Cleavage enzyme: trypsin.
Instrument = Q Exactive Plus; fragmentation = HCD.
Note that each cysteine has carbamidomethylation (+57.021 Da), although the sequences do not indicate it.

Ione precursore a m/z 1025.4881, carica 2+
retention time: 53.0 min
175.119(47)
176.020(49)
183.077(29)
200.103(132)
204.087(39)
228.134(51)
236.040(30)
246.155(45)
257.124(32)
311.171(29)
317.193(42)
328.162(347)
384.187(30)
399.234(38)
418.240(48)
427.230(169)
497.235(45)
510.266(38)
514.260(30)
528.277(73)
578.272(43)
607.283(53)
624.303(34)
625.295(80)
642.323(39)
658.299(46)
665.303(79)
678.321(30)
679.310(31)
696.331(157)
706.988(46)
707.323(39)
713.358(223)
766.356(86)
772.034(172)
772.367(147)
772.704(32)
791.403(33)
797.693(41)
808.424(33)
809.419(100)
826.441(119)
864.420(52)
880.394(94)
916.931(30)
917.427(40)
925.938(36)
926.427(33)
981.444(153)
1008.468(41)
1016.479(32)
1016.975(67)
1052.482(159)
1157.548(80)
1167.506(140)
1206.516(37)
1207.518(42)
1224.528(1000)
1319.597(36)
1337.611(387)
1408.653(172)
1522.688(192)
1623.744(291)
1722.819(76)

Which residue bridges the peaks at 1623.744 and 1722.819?
That is a gap of 99.075, so it matches valine (V) (residue mass 99.068).

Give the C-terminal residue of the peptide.
R, that is, arginine.

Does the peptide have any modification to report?
None to report.

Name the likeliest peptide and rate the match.
AQQVTNAIGDATNTSCTAAR
Confidence in the match: 99%

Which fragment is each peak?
[(175.12, "y(1)"), (183.08, "b(2)-17"), (200.10, "b(2)"), (228.13, "internal QV"), (246.16, "y(2)"), (257.12, "internal QQ"), (317.19, "y(3)"), (328.16, "b(3)"), (399.23, "a(4)"), (418.24, "y(4)"), (427.23, "b(4)"), (510.27, "b(5)-18"), (528.28, "b(5)"), (578.27, "y(5)"), (625.30, "b(6)-17"), (642.32, "b(6)"), (665.30, "y(6)"), (696.33, "b(7)-17"), (713.36, "b(7)"), (766.36, "y(7)"), (808.42, "b(8)-18"), (809.42, "b(8)-17"), (826.44, "b(8)"), (880.39, "y(8)"), (916.93, "y(18)-18(2+)"), (917.43, "y(18)-17(2+)"), (925.94, "y(18)(2+)"), (981.44, "y(9)"), (1016.48, "p-18(2+)"), (1016.98, "p-17(2+)"), (1052.48, "y(10)"), (1167.51, "y(11)"), (1206.52, "y(12)-18"), (1207.52, "y(12)-18 iso1"), (1224.53, "y(12)"), (1319.60, "y(13)-18"), (1337.61, "y(13)"), (1408.65, "y(14)"), (1522.69, "y(15)"), (1623.74, "y(16)"), (1722.82, "y(17)")]

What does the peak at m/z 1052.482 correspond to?
That's y(10) at m/z 1052.482, in other words the last 10 residues (ATNTSCTAAR), charge 1+.